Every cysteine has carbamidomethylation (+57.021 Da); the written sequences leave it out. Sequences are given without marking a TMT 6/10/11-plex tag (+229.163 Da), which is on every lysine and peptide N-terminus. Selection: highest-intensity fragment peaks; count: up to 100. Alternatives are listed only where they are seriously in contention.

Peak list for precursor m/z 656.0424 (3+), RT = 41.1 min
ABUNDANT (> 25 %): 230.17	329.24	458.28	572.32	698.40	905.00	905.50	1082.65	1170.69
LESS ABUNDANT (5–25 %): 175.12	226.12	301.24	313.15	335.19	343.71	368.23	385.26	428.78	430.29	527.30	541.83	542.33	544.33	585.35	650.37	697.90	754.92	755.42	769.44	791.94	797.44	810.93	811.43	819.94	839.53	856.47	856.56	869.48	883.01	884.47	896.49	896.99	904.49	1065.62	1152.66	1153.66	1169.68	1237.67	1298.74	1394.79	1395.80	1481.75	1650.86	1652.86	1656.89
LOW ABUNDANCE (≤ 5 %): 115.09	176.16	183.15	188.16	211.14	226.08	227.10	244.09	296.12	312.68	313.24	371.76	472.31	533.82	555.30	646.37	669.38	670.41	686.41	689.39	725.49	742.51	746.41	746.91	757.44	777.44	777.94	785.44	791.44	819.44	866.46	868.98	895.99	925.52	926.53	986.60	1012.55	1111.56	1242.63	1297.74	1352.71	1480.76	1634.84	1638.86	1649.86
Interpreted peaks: y1 (175.12) | internal PL-28 (183.15) | internal PL (211.14) | internal EN-18 (226.08) | internal PQ (226.12) | internal PE (227.10) | tag ion (230.17) | internal EN (244.09) | a1 (301.24) | internal PQS (313.15) | b1 (329.24) | y3-17 (368.23) | y4^2 (371.76) | y3 (385.26) | y5^2 (428.78) | a2 (430.29) | b2 (458.28) | internal NK (472.31) | y7^2 (541.83) | y7^2 isotope (542.33) | a3 (544.33) | b3-17 (555.30) | b3 (572.32) | y8^2 (585.35) | p-17^3 (650.37) | b4 (669.38) | y10-17^2 (689.39) | y10^2 (697.90) | internal PENK (698.40) | y4-17 (725.49) | y4 (742.51) | y11-17^2 (746.41) | y11^2 (754.92) | a5 (769.44) | b10^2 (791.44) | b5 (797.44) | y12-17^2 (810.93) | y12-17^2 isotope (811.43) | y12^2 (819.44) | y5-17 (839.53) | a6 (856.47) | y5 (856.56) | b6-18 (866.46) | b6 (884.47) | y7-17 (1065.62) | y7 (1082.65) | y8-17 (1152.66) | y8-17 isotope (1153.66) | y8 (1169.68) | y8 isotope (1170.69) | y9 (1297.74) | y9 isotope (1298.74) | y10 (1394.79) | y10 isotope (1395.80)
Candidate: VENPQSPENKPLR (99%)
Modified residues: only the fixed ones
Chemical formula: C80[13C]8H146N22[15N]2O26
Calculated mass: 1965.1049 Da
Precursor mass error: +0.2 ppm
Matched intensity: 69%
Bonds covered: 10 of 12
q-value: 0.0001
Source protein: Cadherin-17 (Cdh17, Q9R100)
Organism: Mus musculus
Order not fixed by the main ion series: P7-E8, P11-L12

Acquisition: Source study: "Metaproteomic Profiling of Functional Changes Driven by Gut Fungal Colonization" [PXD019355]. Sample organism: Mus musculus. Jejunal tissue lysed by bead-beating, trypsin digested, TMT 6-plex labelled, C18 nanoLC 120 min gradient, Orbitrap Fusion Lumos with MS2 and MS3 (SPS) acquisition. The sample: material: jejunal tissue. The digest was prepared with trypsin. Tandem mass spectra were obtained on Orbitrap Fusion Lumos by means of HCD fragmentation.